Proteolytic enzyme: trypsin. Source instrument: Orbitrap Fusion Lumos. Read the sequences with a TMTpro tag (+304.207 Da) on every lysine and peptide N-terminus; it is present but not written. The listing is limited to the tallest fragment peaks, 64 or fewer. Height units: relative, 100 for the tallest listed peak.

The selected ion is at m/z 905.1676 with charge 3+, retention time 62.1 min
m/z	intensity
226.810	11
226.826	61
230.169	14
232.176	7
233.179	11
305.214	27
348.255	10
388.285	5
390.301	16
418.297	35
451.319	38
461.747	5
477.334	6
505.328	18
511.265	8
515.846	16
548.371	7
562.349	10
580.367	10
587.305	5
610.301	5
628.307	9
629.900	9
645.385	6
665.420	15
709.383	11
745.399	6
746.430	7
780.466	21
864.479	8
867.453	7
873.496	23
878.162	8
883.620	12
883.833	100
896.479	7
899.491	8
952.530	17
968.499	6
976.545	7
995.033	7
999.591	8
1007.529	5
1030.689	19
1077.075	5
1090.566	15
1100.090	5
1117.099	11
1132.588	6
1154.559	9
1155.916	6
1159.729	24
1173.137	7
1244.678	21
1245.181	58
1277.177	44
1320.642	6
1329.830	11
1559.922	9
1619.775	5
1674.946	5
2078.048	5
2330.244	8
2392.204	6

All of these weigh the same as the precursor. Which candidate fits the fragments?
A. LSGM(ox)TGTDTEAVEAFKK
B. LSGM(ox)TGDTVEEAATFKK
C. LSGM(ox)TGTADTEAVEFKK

C, peptide LSGM(ox)TGTADTEAVEFKK.

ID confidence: 99%
Identified fragments:
m/z 305.214: whole tag
m/z 390.301: a1
m/z 418.297: b1
m/z 451.319: y1
m/z 477.334: a2
m/z 505.328: b2
m/z 515.846: y3(2+)
m/z 562.349: b3
m/z 580.367: y4(2+)
m/z 629.900: y5(2+)
m/z 645.385: b4-CH4SO
m/z 665.420: y6(2+)
m/z 709.383: b4
m/z 746.430: b5-CH4SO
m/z 780.466: y8(2+)
m/z 867.453: b6
m/z 873.496: y10(2+)
m/z 883.620: y2
m/z 883.833: prec-CH4SO(3+)
m/z 899.491: prec-NH3(3+)
m/z 952.530: y12(2+)
m/z 968.499: b7
m/z 1030.689: y3
m/z 1090.566: b9-CH4SO
m/z 1154.559: b9
m/z 1159.729: y4
m/z 1329.830: y6
m/z 1559.922: y8
m/z 1674.946: y9